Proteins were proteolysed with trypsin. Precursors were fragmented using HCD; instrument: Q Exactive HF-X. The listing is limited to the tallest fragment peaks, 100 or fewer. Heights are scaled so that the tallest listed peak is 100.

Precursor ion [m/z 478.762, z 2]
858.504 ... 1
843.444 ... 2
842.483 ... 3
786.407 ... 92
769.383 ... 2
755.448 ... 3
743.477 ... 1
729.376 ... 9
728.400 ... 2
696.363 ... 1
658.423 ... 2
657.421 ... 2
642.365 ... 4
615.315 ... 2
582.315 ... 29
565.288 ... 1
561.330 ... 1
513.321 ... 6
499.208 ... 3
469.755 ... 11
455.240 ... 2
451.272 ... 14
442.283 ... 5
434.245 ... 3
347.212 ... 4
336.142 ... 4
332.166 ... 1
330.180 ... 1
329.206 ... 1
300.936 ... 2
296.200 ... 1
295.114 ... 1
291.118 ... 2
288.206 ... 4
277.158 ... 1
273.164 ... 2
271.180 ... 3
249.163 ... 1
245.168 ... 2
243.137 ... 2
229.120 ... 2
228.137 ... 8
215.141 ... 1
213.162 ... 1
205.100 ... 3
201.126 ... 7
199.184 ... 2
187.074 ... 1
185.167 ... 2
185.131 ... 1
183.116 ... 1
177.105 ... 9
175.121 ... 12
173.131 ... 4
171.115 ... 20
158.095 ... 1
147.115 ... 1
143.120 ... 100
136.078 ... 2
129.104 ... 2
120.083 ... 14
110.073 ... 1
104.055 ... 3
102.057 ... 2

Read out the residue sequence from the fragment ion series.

Taking the precursor at m/z 478.762 with its charge of 2+, we get a neutral mass of 955.509 Da.

y series, read from the C-terminus, beginning at water plus a proton (19.018):
y1 175.121: +156.103 = R
y2 288.206: +113.085 = L/I
y3 451.272: +163.066 = Y
y4 582.315: +131.043 = M
y6 786.407: +204.092 = a gap that may be F + G (this step gives no order)
Last y -> MH+ (whole peptide): 170.11 = a gap that may be A + V, or G + L/I (this step gives no order)

b ladder from the N-terminus, baseline proton = 1.007:
b2 171.115: +170.108 = a gap that may be A + V, or G + L/I (this step gives no order)
b3 228.137: +57.022 = G

Joining the ladders at b 228.137 and y 582.315: 147.07 = F

Reading, N- to C-terminus: <gap 170.108>GFMYLR (unresolved stretches are given as masses). Any L could be I.

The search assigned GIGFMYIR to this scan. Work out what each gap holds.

170.108: GI, 170.106 by calculation
Peptide mass: 955.495 Da (calculated).

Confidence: 99%
Fragment annotation: immonium M 104.055, immonium F 120.083, immonium Y 136.078, a_2 143.120, y_1-NH3 158.095, b_2 171.115, y_1 175.121, int. GF-CO 177.105, int. GF 205.100, b_3 228.137, int. YI-CO 249.163, y_2-NH3 271.180, int. YI 277.158, y_2 288.206, int. MY 295.114, int. GFM 336.142, y_3-NH3 434.245, y_3 451.272, p-H2O++ 469.755, int. GFMY 499.208, y_4-NH3 565.288, y_4 582.315, y_6-NH3 769.383, y_6 786.407